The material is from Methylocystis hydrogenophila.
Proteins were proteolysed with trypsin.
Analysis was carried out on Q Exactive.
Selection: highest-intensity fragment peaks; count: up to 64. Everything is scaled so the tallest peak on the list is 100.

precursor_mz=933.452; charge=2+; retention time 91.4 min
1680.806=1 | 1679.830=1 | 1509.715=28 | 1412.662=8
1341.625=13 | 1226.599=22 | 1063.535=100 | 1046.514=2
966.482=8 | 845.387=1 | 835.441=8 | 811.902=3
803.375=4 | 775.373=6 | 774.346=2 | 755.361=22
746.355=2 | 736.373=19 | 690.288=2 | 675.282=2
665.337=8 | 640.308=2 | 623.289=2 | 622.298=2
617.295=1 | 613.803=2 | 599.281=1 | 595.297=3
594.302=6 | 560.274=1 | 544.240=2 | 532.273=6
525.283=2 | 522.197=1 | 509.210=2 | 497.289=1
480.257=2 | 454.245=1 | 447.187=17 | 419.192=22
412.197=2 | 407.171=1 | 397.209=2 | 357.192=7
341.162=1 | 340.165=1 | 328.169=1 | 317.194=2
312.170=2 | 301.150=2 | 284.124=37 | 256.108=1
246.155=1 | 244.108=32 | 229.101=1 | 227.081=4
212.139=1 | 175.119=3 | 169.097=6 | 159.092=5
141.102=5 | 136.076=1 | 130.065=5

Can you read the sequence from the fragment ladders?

Precursor at m/z 933.452 and 2+, hence neutral mass 1864.889 Da.

Start at 19.018 (water plus a proton) and follow the y series from the C-terminus:
y1 175.119: +156.101 = R
y2 246.155: +71.036 = A
y3 317.194: +71.039 = A
y4 480.257: +163.063 = Y
y5 594.302: +114.045 = N
y6 665.337: +71.035 = A
y7 736.373: +71.036 = A
y8 835.441: +99.068 = V
y9 966.482: +131.041 = M
y10 1063.535: +97.053 = P
y11 1226.599: +163.064 = Y
y12 1341.625: +115.026 = D
y13 1412.662: +71.037 = A
y14 1509.715: +97.053 = P
y16 1679.830: +170.115 = a gap that fits A + V, or G + L/I (order open)
Taking the last y ion from MH+ leaves 186.07 = W

b ladder, starting at 1.007 for a proton, read from the N-terminus:
b2 244.108: +243.101 = a gap that fits D + Q, or E + N, or G + W (order open)
b3 357.192: +113.084 = L/I
b4 454.245: +97.053 = P
b5 525.283: +71.038 = A
b6 640.308: +115.025 = D
b7 803.375: +163.067 = Y

Joining the ladders at b 244.108 and y 1679.830: 57.03 = G

The peptide in the match is WGLPADYPMVAANYAAR, at 1864.893 Da by calculation. The mass differences alone cannot distinguish L from I.

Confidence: very strong
Assigned peaks:
| m/z | ion |
|---|---|
| 175.119 | y1 +R |
| 246.155 | y2 +A |
| 317.194 | y3 +A |
| 480.257 | y4 +Y |
| 594.302 | y5 +N |
| 665.337 | y6 +A |
| 736.373 | y7 +A |
| 835.441 | y8 +V |
| 966.482 | y9 +M |
| 1063.535 | y10 +P |
| 532.273 | y10^2 |
| 1226.599 | y11 +Y |
| 613.803 | y11^2 |
| 1341.625 | y12 +D |
| 1412.662 | y13 +A |
| 1509.715 | y14 +P |
| 755.361 | y14^2 |
| 811.902 | y15^2 +L |
| 1679.830 | y16 +G |
| 244.108 | b2 +WG |
| 357.192 | b3 +L |
| 454.245 | b4 +P |
| 525.283 | b5 +A |
| 640.308 | b6 +D |
| 803.375 | b7 +Y |
| 1046.514 | y10-17 |
| 746.355 | y14-18^2 |
| 622.298 | b6-18 |
| 497.289 | a5 |
| 775.373 | a7 |
| 141.102 | PA-28 internal |
| 169.097 | PA internal |
| 229.101 | PM internal |
| 284.124 | PAD internal |
| 328.169 | PMV internal |
| 397.209 | LPAD internal |
| 447.187 | PADY internal |
| 544.240 | PADYP internal |
| 675.282 | PADYPM internal |
| 136.076 | Imm-Y |
| 159.092 | Imm-W |